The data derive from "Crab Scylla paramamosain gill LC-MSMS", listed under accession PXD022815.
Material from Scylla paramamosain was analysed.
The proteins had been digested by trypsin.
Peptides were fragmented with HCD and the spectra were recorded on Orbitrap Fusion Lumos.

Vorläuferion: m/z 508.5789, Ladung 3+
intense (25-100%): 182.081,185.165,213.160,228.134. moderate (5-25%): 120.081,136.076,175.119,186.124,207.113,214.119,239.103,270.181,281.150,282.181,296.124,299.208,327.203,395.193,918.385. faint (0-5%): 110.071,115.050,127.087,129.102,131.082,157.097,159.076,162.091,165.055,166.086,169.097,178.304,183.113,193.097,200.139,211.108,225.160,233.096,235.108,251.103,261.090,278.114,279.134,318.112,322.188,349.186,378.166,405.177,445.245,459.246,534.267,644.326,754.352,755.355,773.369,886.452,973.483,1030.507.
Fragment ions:
- 175.119: y1 +R
- 322.188: y2 +F
- 459.246: y3 +H
- 644.326: y5 +GQ
- 773.369: y6 +E
- 886.452: y7 +L
- 973.483: y8 +S
- 1030.507: y9 +G
- 235.108: b2 +SF
- 755.355: y6-H2O
- 207.113: a2
- 110.071: immonium H
- 120.081: immonium F
Top candidate: SFSATGSLEGQHFR
Confidence: 90%
Modified residues: none | Formula: C66H98N20O22 | Mass error: -1.0 ppm | Share of listed intensity explained: 9% | Bonds covered: 9 of 13 | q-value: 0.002 | Peptide ends: one end was not made by the enzyme | Order not shown by the fragments: S1-F2, S3-T5, G10-Q11